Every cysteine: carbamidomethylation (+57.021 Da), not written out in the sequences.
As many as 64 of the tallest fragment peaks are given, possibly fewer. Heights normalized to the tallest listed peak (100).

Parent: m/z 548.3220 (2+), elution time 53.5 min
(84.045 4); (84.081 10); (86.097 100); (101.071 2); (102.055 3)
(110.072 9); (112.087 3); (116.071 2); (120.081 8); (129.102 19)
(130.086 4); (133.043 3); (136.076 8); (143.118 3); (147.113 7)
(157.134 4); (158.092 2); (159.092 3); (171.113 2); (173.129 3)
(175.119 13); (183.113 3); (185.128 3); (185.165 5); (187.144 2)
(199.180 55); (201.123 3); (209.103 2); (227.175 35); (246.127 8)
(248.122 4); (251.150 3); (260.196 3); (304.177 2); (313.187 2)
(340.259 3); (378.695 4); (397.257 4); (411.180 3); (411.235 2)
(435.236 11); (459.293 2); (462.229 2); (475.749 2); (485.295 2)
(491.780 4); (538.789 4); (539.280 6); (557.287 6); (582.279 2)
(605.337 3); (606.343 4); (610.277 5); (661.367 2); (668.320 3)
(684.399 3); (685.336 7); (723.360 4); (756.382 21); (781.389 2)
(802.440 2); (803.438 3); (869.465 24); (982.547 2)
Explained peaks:
- imm(Q-NH3), 84.045
- imm(K-NH3), 84.081
- imm(L/I), 86.097
- imm(Q), 101.071
- imm(H), 110.072
- y(1)-H2O, 129.102
- y(1)-NH3, 130.086
- imm(C(cam)), 133.043
- y(1), 147.113
- internal LA-CO, 157.134
- internal LA, 185.128
- a(2), 199.180
- b(2), 227.175
- internal HL, 251.150
- y(2), 260.196
- internal LAQ, 313.187
- b(3), 340.259
- y(6)^2+, 378.695
- y(3), 397.257
- internal CHL, 411.180
- y(7)^2+, 435.236
- y(8)^2+, 491.780
- y(4), 557.287
- y(5)-NH3, 668.320
- y(5), 685.336
- y(6), 756.382
- y(7), 869.465
- y(8), 982.547
Leading candidate: LLLAQCHLK
Reliability: firm
Runners-up: none found
Chemical formula: C49H86N14O12S; Theoretical neutral mass: 1094.6270 Da; Precursor mass error: +2.2 ppm; Cleavages seen: 8 of 8; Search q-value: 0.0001; Organism: Nematostella vectensis

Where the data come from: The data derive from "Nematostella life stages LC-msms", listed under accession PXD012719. Sample organism: Nematostella vectensis. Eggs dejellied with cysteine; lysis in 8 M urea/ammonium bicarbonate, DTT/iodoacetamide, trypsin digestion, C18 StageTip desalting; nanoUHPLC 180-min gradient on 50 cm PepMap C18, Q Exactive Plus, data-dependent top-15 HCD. The peptides result from digestion with trypsin. Fragmentation: HCD.